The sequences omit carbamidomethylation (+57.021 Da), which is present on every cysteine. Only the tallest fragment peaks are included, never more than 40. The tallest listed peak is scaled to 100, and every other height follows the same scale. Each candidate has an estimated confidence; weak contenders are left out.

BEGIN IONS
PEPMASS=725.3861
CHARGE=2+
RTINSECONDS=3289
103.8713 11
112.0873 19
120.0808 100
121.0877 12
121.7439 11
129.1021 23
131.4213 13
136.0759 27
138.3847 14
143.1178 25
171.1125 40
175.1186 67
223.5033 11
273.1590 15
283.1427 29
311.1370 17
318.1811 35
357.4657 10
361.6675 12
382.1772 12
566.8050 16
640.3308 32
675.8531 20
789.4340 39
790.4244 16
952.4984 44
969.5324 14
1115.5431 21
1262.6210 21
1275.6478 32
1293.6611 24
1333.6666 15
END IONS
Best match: VAFYYSQFLRR
Match confidence: 99%
Formula: C70H100N18O16
Monoisotopic mass: 1448.7565 Da
Precursor mass error: +0.8 ppm
Explained intensity: 76%
Bond coverage: 5 of 10
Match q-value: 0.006
Source protein: Nephrocystin 3-like N-terminal domain-containing protein (ASPBRDRAFT_162737, A0A1L9U5M6)
Residues: 965-975
Precursor neutral mass: 1448.758 Da
Assignments:
y1: 175.1186
y7: 969.5324
y8²⁺: 566.8050
y9²⁺: 640.3308
y10²⁺: 675.8531
b2: 171.1125
b3: 318.1811
b10: 1275.6478
y6-NH3: 789.4340
y7-NH3: 952.4984
y9-NH3: 1262.6210
y10-NH3: 1333.6666
a2: 143.1178
int. FY-CO: 283.1427
int. FY: 311.1370
int. AFY: 382.1772
immonium R-NH3: 112.0873
immonium F: 120.0808
immonium Y: 136.0759

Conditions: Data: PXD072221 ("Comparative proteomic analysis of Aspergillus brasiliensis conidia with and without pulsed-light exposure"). Species of origin: Aspergillus brasiliensis CBS 101740. Proteins were cut into peptides with trypsin. What were the spectra measured on? Q Exactive HF.